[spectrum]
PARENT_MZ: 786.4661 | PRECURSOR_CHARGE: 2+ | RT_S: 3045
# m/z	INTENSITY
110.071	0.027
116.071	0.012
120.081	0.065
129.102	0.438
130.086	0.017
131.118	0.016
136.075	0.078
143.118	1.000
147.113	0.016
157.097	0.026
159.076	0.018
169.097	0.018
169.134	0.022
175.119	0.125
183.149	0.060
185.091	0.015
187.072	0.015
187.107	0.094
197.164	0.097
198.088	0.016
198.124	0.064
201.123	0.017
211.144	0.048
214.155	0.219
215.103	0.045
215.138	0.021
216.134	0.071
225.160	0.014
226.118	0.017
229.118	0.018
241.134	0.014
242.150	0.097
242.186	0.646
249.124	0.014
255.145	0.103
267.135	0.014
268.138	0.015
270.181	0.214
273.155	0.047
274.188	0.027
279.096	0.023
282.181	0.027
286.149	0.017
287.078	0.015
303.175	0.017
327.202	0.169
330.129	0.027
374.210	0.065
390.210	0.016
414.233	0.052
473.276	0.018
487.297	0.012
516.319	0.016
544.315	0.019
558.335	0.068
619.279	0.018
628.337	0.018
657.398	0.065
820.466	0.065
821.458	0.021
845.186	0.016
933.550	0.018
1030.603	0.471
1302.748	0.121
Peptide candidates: {"[Carbamidomethyl]-IVGSKPLYVALAQR": "75%"}
Measured neutral mass: 1570.918 Da
Annotation: 129.102 int. VG-CO | 136.075 Imm-Y | 143.118 a1 | 157.097 int. VG | 175.119 y1 | 183.149 int. PL-CO | 198.124 int. SK-H2O | 211.144 int. PL | 216.134 int. SK | 242.186 a2 | 255.145 int. GSK-H2O | 270.181 b2 | 273.155 int. GSK | 286.149 y2-NH3 | 303.175 y2 | 327.202 b3 | 374.210 y3 | 414.233 b4 | 473.276 int. PLYV | 487.297 y4 | 544.315 int. PLYVA | 558.335 y5 | 657.398 y6 | 820.466 y7 | 933.550 y8 | 1030.603 y9 | 1302.748 y12

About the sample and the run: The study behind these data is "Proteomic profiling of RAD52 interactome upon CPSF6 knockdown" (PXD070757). This one is from Homo sapiens. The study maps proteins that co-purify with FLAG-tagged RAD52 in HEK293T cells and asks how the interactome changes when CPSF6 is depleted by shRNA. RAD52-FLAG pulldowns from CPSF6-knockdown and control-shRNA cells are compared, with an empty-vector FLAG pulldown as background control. Recorded for this sample: strain: HEK293T; material: cells; treatment: RAD52-FLAG bait; extract: anti-FLAG immunoprecipitation. Digestion protease: trypsin. Spectra were recorded on Q Exactive using HCD fragmentation.